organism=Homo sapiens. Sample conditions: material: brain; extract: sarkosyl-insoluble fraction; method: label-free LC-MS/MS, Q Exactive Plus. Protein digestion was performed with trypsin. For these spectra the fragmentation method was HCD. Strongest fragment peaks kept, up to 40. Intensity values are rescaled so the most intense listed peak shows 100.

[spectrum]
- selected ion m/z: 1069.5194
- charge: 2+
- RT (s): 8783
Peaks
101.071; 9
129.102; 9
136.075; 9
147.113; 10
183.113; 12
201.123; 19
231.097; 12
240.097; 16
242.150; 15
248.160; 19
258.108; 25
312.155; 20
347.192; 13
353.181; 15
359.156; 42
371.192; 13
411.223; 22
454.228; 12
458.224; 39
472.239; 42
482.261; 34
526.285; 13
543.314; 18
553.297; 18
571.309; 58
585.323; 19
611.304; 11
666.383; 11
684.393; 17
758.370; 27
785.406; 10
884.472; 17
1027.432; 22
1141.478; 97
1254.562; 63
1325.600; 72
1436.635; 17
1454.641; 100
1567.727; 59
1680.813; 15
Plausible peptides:
#1 VTEQLIEAINN[Ammonia-loss]GDFEAYTK - 65%
#2 VTEQLIEAIN[Ammonia-loss]NGDFEAYTK - 10%
#3 something unlisted - 25%
Peak annotations under the best match: imm Q = 101.071; y1-H2O = 129.102; imm Y = 136.075; y1 = 147.113; b2-H2O = 183.113; b2 = 201.123; internal TE = 231.097; internal EQ-H2O = 240.097; internal QL = 242.150; y2 = 248.160; internal EQ = 258.108; b3-H2O = 312.155; internal EQL-H2O = 353.181; internal TEQ = 359.156; internal EQL = 371.192; y3 = 411.223; b4 = 458.224; internal TEQL = 472.239; y4 = 482.261; a5 = 543.314; b5-H2O = 553.297; b5 = 571.309; y5 = 611.304; b6-H2O = 666.383; b6 = 684.393; y6 = 758.370; b8 = 884.472; y9 = 1027.432; y10 = 1141.478; y11 = 1254.562; y12 = 1325.600; y13-H2O = 1436.635; y13 = 1454.641; y14 = 1567.727; y15 = 1680.813